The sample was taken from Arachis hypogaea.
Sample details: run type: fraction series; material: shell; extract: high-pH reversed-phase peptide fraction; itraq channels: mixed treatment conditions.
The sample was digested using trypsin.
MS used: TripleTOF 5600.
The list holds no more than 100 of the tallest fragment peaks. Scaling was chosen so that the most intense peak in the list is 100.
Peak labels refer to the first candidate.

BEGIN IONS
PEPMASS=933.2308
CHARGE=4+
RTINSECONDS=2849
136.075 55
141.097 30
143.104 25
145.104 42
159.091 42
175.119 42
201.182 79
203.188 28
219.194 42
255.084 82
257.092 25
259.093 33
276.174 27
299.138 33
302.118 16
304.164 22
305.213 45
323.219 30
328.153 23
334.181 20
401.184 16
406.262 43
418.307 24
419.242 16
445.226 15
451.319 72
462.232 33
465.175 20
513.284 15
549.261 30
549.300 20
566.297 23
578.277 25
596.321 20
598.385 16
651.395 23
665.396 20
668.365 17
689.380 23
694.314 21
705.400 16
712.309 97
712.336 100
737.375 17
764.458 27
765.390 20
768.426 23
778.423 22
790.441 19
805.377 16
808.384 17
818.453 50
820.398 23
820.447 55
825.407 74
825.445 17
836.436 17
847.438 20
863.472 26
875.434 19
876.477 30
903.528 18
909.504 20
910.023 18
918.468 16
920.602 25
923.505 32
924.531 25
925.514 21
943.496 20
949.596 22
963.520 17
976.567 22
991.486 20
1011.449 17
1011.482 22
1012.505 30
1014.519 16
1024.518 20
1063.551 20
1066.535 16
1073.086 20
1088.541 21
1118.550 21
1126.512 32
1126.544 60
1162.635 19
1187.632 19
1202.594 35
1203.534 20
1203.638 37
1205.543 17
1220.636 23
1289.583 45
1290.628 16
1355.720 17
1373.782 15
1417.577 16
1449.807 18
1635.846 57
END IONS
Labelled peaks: y1 = 175.12 | y4 = 462.23 | y5 = 549.26 | y6 = 712.34 | y7 = 825.41 | y8 = 1011.48 | y9 = 1126.51 | y10 = 1289.58 | b1 = 406.26 | b5 = 778.42 | b7 = 1088.54 | b9²⁺ = 818.45 | b11²⁺ = 923.51 | y6-H2O = 694.31 | y7-NH3 = 808.38 | b12-NH3²⁺ = 963.52 | b16-H2O²⁺ = 1162.64 | int YDW = 465.18 | Imm-Y = 136.08 | Imm-W = 159.09 | whole tag = 305.21
Peptide candidates: {"[iTRAQ8plex]-TIGSDYFDK[iTRAQ8plex]PLPNSPTVYDWLYSGETR": "almost certain, 99%"}
Formula: C157[13C]14H253N39[15N]2O52
Monoisotopic mass: 3728.8824 Da
Intensity explained: 27%
Protein: Auxin-repressed protein (Ahy_A03g011537, A0A445DR17)
Protein's organism: Arachis hypogaea
Observed mass: 3728.894 Da
Stretches of unproven order: I2-D5, Y6-F7, D8-K9, P10-L11, P12-V17, G24-T26